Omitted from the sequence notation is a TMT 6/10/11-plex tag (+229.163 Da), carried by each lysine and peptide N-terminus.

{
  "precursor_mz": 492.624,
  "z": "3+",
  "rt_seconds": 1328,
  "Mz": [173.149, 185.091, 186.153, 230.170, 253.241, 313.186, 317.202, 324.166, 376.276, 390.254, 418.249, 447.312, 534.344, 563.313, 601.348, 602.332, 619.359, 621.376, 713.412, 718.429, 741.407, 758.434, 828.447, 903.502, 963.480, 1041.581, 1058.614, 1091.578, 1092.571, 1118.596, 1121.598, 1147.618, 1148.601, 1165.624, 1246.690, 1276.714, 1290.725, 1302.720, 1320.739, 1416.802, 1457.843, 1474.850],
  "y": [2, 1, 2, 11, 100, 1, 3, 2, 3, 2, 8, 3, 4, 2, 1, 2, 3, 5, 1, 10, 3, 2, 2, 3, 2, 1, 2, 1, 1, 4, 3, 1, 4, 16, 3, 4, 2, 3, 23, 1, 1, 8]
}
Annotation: [(230.170, "whole tag"), (718.429, "y5"), (418.249, "b2"), (621.376, "y4"), (534.344, "y3"), (317.202, "b1"), (741.407, "b5-NH3"), (447.312, "y2"), (376.276, "y1"), (390.254, "a2"), (602.332, "b4"), (1058.614, "y8"), (758.434, "b5"), (1041.581, "y8-NH3")]
Best hit: STPSRPSSAK [0.99]
Calculated mass: 1474.8509 Da | Matched intensity: 23% | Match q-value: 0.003 | Protein: Microtubule-associated protein RP/EB family member 2 (MAPRE2, Q15555) | Protein's organism: Homo sapiens | Neutral mass: 1474.850 Da | Cleavage: one end was not made by the enzyme | Stretches of unproven order: P3-S4

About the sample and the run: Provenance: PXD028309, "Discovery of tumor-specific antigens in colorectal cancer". The biological material was derived from Homo sapiens. Recorded for this sample: material: colon tissue (tumor and matched normal adjacent tissue); clinical group: colorectal cancer patient; extract: MHC class I immunoprecipitation (W6/32); tmt channels: normal adjacent tissue (126) and tumor (127N). The sample was digested using trypsin. What were the spectra measured on? Orbitrap Exploris 480.